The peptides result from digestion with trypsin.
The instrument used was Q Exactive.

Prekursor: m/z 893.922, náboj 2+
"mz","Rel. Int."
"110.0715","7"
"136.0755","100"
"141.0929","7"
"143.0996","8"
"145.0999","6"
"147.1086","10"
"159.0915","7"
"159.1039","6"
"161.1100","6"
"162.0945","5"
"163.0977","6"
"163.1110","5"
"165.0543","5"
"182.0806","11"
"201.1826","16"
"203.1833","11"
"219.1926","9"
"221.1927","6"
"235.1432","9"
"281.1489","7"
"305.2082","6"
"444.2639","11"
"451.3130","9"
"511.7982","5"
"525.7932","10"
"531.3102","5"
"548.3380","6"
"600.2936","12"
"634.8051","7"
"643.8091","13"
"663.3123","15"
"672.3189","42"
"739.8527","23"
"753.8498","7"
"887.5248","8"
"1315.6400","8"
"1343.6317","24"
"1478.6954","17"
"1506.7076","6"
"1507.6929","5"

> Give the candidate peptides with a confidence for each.
[iTRAQ8plex]-SRPIEYC[Methylthio]SGYVY
How sure: 0.99

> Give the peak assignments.
182.0806 = y1; 281.1489 = y2; 548.3380 = b2; 887.5248 = b5; 525.7932 = b6++; 600.2936 = b7++; 643.8091 = b8++; 1343.6317 = b9; 672.3189 = b9++; 1506.7076 = b10; 753.8498 = b10++; 531.3102 = b2-NH3; 634.8051 = b8-H2O++; 663.3123 = b9-H2O++; 1315.6400 = a9; 1478.6954 = a10; 136.0755 = imm Y

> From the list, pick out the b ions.
b2, b5, b6, b7, b8, b9 and b10.

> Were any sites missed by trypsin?
No, none.

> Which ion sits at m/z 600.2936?
Peak at m/z 600.2936, assigned b7++: the first 7 residues (SRPIEYC), charge 2+.